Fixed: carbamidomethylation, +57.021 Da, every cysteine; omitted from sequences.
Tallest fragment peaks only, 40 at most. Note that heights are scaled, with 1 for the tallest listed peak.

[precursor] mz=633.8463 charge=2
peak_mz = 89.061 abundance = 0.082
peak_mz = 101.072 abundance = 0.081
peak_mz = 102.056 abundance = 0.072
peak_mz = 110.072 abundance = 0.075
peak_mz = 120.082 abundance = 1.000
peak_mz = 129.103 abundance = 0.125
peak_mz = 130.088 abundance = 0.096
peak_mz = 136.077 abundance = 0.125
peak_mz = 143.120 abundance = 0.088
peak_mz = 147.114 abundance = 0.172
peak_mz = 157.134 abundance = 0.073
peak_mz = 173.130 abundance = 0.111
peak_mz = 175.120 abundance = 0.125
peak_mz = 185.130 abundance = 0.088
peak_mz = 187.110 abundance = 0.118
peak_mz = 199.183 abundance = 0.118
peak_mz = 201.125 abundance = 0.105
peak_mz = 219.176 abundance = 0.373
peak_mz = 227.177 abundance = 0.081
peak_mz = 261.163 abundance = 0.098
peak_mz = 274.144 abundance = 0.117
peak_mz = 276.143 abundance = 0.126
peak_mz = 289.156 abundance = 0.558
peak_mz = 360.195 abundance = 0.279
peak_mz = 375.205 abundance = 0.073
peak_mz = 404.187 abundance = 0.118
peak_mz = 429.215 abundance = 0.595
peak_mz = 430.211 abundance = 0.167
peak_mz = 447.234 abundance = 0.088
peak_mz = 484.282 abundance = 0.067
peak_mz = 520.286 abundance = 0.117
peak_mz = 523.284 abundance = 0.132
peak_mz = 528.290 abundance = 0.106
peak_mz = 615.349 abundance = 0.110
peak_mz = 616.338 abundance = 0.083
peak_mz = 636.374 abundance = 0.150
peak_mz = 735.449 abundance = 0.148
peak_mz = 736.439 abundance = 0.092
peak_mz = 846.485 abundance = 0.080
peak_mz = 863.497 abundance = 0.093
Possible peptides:
1. (+27.99)-DLFQVIYNVK (high)
PTMs: formylation on the N-terminus
Formula: C60H91N13O17
Theoretical neutral mass: 1265.6656 Da
Explained intensity: 37%
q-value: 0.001
Protein: Disabled homolog 2 (DAB2, P98082)
Location: 164-173
Protein's organism: Homo sapiens
Precursor neutral mass: 1265.678 Da
Marked peaks: 101.072 Imm-Q, 120.082 Imm-F, 129.103 y1-H2O, 130.088 y1-NH3, 136.077 Imm-Y, 147.114 y1, 375.205 internal FQV, 404.187 b3, 523.284 y4, 636.374 y5, 735.449 y6, 846.485 y7-NH3, 863.497 y7

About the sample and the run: Organism: Homo sapiens. Pediatric focal segmental glomerulosclerosis patients were compared by steroid response to find proteins and pathways linked to steroid resistance. Formalin-fixed paraffin-embedded renal biopsies from steroid-sensitive and steroid-resistant patients were profiled by label-free LC-MS/MS proteomics. Recorded for this sample: material: kidney biopsy, formalin-fixed paraffin-embedded; clinical group: focal segmental glomerulosclerosis (children). Cleaved with trypsin. For these measurements the instrument was Q Exactive HF and fragmentation was done by HCD.